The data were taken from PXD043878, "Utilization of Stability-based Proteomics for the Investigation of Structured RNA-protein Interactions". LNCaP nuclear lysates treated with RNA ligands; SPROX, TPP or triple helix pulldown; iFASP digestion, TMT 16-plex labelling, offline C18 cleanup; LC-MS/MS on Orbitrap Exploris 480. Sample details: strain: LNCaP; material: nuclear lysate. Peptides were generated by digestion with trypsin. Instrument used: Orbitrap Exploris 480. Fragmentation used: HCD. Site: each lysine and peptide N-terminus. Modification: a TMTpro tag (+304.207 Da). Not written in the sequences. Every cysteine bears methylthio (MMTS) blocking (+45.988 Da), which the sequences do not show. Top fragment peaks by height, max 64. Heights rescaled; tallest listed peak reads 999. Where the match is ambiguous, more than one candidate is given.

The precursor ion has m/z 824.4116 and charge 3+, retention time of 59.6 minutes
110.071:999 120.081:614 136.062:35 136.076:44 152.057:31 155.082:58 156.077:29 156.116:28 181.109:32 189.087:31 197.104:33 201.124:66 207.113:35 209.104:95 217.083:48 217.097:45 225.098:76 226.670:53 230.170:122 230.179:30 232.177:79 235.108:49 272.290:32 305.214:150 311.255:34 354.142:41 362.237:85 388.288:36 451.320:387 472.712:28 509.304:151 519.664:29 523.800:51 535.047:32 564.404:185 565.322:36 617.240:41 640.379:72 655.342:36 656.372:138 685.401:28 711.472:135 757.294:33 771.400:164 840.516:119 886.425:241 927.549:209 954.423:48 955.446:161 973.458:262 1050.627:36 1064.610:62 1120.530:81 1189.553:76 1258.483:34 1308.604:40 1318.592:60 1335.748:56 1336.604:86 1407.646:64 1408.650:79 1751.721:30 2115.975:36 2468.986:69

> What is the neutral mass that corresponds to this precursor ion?
Neutral mass = 3 × (m/z − 1.00728) = 2470.213 Da.

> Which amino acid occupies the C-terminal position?
Lysine, symbol K.

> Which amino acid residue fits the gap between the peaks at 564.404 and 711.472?
gap=147.068; residue=phenylalanine (F); residue mass=147.068

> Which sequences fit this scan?
GFFDDSFSEAHSEFLK 0.99

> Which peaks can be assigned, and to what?
imm. H: 110.071
imm. F: 120.081
y1: 451.320
b6: 973.458
b5: 886.425
y5: 927.549
y2: 564.404
b4: 771.400
b6-H2O: 955.446
b2: 509.304
whole tag: 305.214
b3: 656.372
y3: 711.472
y4: 840.516
AH internal: 209.104
b9: 1336.604
b1: 362.237
b7: 1120.530
b10 M+1: 1408.650
HS internal: 225.098
b8-H2O: 1189.553
b10: 1407.646
y6: 1064.610
b9-H2O: 1318.592
y6-H2O^2+: 523.800
SF internal: 235.108
SE internal: 217.083
b14^2+: 954.423
SF-H2O internal: 217.097
HSE internal: 354.142
a9: 1308.604
SF-CO internal: 207.113
HS-CO internal: 197.104
AH-CO internal: 181.109
SE-CO internal: 189.087